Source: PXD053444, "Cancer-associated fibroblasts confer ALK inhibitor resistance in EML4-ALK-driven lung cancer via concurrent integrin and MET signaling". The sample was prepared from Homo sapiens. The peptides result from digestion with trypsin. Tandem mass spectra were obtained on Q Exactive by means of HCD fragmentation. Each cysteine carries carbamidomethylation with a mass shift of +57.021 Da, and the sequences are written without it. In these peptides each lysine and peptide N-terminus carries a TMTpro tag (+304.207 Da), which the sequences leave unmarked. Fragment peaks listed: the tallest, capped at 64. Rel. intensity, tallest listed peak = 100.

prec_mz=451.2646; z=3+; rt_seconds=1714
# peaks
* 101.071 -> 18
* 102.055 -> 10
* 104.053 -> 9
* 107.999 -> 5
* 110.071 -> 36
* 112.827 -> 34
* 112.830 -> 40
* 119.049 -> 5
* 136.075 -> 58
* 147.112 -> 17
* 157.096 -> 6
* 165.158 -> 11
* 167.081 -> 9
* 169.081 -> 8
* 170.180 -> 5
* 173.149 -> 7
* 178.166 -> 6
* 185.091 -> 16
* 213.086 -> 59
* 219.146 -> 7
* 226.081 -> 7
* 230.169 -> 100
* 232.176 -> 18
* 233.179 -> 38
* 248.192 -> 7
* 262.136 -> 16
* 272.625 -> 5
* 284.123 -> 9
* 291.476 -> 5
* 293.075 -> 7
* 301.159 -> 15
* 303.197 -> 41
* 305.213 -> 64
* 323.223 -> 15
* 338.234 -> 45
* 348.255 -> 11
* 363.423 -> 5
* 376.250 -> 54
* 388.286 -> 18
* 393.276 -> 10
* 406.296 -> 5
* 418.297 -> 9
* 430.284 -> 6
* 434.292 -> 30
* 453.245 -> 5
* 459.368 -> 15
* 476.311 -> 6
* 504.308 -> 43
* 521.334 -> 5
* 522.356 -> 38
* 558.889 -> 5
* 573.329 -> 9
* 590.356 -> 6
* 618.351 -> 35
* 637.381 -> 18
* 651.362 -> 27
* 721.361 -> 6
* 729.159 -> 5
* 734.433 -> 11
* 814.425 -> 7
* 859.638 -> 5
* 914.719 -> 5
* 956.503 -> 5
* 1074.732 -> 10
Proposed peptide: AQNPDAK, 95%
Modifications: only the fixed ones
Monoisotopic mass: 1350.7753 Da
Precursor error: -2.4 ppm
Explained intensity: 29%
From protein: Transcription factor A, mitochondrial (TFAM, Q00059)
Residues: 70-76
Species: Homo sapiens
Observed mass: 1350.772 Da
Ions assigned: 305.213 is whole tag, 376.250 is b1, 504.308 is b2, 522.356 is y2, 618.351 is b3, 434.292 is y1-NH3, 637.381 is y3, 101.071 is immonium Q, 348.255 is a1, 734.433 is y4, 284.123 is internal PDA, 476.311 is a2, 590.356 is a3